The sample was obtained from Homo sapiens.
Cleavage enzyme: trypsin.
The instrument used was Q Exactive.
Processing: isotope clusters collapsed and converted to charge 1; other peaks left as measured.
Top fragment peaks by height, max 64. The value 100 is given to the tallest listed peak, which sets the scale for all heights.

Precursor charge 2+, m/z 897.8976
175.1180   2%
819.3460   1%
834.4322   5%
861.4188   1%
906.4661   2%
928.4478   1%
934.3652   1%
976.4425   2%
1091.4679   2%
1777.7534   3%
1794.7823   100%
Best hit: IAYQRNDDDEEEAAR, 0.90
Modifications: none
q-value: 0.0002
Taxon: Homo sapiens
Stretches of unproven order: I1-D7, E10-A14
Assigned peaks:
175.1180  y1+
819.3460  y7+
861.4188  b7+
934.3652  y8+
976.4425  b8+
1091.4679  b9+
1794.7823  p+